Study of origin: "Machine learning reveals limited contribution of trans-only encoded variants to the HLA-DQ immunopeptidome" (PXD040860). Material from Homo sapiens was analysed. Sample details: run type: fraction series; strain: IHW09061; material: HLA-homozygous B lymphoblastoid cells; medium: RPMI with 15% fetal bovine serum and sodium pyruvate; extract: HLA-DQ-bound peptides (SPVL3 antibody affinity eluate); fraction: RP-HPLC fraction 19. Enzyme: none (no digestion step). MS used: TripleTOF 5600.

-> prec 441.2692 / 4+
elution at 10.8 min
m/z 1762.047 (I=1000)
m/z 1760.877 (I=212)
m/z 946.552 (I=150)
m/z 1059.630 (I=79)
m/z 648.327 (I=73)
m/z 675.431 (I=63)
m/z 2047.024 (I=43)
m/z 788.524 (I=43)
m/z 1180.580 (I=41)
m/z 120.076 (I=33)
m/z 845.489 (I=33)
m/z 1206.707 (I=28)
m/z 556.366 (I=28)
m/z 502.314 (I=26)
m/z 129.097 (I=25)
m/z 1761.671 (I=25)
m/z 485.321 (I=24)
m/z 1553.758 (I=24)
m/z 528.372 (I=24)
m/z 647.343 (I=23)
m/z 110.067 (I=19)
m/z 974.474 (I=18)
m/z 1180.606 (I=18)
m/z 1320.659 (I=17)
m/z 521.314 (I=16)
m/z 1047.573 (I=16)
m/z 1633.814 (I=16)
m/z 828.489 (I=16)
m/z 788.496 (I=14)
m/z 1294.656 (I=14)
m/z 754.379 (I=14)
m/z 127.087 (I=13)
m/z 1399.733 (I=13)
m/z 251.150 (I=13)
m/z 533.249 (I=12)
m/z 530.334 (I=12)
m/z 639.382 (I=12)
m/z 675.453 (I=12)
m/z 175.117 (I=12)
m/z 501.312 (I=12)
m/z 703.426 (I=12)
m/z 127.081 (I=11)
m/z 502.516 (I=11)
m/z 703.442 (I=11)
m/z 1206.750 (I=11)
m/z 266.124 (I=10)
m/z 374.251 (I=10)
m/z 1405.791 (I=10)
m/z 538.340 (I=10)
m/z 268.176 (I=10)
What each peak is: {"y1": 175.117, "y4": 501.312, "y7": 845.489, "y8": 946.552, "y9": 1059.630, "y9++": 530.334, "y10": 1206.707, "y11++": 639.382, "y12": 1405.791, "y13+++": 521.314, "b4": 485.321, "b5": 556.366, "b6": 703.426, "y7-NH3": 828.489, "b5-H2O": 538.340, "a6": 675.431, "parent": 1762.047}
ID: SIRKAFITSTRQVVR (very high, 99%)
Chemical formula: C77H136N26O21; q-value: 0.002; Order not fixed by the main ion series: S1-I2, S9-R11, Q12-V14